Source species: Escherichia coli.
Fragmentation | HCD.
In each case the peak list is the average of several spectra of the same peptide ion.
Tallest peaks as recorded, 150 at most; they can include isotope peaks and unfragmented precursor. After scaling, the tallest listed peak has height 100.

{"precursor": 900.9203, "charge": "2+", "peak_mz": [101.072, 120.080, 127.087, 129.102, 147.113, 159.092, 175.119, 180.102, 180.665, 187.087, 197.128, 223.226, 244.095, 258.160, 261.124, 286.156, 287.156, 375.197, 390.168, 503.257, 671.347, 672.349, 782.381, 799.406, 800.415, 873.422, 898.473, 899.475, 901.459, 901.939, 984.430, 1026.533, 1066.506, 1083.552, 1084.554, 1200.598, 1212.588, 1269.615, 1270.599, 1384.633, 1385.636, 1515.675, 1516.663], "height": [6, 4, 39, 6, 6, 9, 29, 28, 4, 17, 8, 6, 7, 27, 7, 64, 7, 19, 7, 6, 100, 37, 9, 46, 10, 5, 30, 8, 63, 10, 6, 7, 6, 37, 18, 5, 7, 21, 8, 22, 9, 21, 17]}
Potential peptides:
#1 VWMDGEGQVQPAQAER 99%
Formula: C76H117N23O26S; Monoisotopic mass: 1799.8261 Da; Bonds covered: 12 of 15; Organism: Escherichia coli; Order not shown by the fragments: V1-W2, P11-A12, A14-E15
Fragment annotation:
Imm-Q 101.07
Imm-W 159.09
y1 175.12
internal GEG 244.10
a2 258.16
b2 286.16
b2 isotope 287.16
y3 375.20
y4 503.26
y6 671.35
y6 isotope 672.35
y7-NH3 782.38
y7 799.41
y7 isotope 800.42
y8 898.47
y8 isotope 899.48
b9-H2O 984.43
y9 1026.53
y10 1083.55
y10 isotope 1084.55
y11 1212.59
y12 1269.62
y12 isotope 1270.60
y13 1384.63
y13 isotope 1385.64
y14 1515.68
y14 isotope 1516.66